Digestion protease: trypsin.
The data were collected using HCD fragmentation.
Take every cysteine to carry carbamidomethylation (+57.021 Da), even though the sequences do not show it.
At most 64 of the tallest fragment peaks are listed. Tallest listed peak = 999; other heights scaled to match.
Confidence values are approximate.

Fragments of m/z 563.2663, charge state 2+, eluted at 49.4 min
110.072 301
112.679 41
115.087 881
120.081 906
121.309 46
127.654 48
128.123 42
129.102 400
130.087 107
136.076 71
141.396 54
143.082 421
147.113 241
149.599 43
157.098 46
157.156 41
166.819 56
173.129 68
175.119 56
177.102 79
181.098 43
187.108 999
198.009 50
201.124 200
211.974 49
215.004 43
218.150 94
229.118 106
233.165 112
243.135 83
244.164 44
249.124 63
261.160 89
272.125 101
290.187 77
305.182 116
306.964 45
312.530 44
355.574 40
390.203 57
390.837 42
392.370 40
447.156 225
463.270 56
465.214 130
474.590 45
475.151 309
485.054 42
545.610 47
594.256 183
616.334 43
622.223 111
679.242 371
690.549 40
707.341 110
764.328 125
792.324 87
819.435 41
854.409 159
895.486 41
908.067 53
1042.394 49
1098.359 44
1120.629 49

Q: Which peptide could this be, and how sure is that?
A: (+43.01)-VEFLECSAK
Confidence: high

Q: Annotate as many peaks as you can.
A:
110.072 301 n/a
112.679 41 n/a
115.087 881 a1+
120.081 906 imm. F
121.309 46 n/a
127.654 48 n/a
128.123 42 n/a
129.102 400 y1-H2O+
130.087 107 y1-NH3+
136.076 71 n/a
141.396 54 n/a
143.082 421 b1+
147.113 241 y1+
149.599 43 n/a
157.098 46 n/a
157.156 41 n/a
166.819 56 n/a
173.129 68 n/a
175.119 56 n/a
177.102 79 n/a
181.098 43 n/a
187.108 999 n/a
198.009 50 n/a
201.124 200 y2-NH3+
211.974 49 n/a
215.004 43 n/a
218.150 94 y2+
229.118 106 n/a
233.165 112 FL-CO internal
243.135 83 LE internal
244.164 44 n/a
249.124 63 n/a
261.160 89 FL internal
272.125 101 b2+
290.187 77 n/a
305.182 116 y3+
306.964 45 n/a
312.530 44 n/a
355.574 40 n/a
390.203 57 EFL internal
390.837 42 n/a
392.370 40 n/a
447.156 225 n/a
463.270 56 n/a
465.214 130 y4+
474.590 45 n/a
475.151 309 n/a
485.054 42 n/a
545.610 47 n/a
594.256 183 y5+
616.334 43 n/a
622.223 111 n/a
679.242 371 n/a
690.549 40 n/a
707.341 110 y6+
764.328 125 n/a
792.324 87 n/a
819.435 41 n/a
854.409 159 y7+
895.486 41 n/a
908.067 53 n/a
1042.394 49 n/a
1098.359 44 n/a
1120.629 49 n/a